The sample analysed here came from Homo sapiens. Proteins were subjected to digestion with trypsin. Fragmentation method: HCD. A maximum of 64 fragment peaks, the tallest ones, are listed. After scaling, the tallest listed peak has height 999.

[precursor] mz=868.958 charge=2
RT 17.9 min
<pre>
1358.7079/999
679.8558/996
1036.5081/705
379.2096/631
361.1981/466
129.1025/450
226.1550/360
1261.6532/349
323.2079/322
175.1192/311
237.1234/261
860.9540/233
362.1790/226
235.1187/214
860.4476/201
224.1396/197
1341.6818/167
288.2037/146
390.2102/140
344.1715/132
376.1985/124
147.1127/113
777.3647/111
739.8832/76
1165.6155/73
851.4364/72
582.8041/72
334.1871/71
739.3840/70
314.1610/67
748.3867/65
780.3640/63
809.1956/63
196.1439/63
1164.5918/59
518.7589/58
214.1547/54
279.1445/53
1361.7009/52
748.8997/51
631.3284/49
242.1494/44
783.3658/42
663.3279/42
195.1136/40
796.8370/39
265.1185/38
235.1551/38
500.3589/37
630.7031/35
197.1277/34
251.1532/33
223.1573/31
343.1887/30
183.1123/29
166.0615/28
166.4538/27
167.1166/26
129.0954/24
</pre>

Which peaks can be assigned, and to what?
175.12 (y1 +R); 390.21 (y3 +TN); 783.37 (y6 +YTE); 1036.51 (y9 +PGV); 518.76 (y9^2); 1164.59 (y10 +K); 582.80 (y10^2); 1261.65 (y11 +P); 631.33 (y11^2); 1358.71 (y12 +P); 679.86 (y12^2); 748.39 (y13^2 +H); 242.15 (b2 +QI); 379.21 (b3 +H); 1341.68 (y12-NH3); 739.38 (y13-H2O^2); 224.14 (b2-H2O); 361.20 (b3-H2O); 362.18 (b3-NH3); 214.15 (a2); 860.45 (precursor-NH3^2); 167.12 (int(PP-CO)); 195.11 (int(PP)); 226.16 (int(PK)); 235.12 (int(HP)); 237.12 (int(YT-CO)); 265.12 (int(YT)); 323.21 (int(PPK)); 739.88 (y13-H2O^2 13C); 860.95 (precursor-NH3^2 13C)

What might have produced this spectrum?
* QIHPPKPGVYTETNR 99%

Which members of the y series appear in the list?
y1, y3, y6, y9, y10, y11, y12 and y13.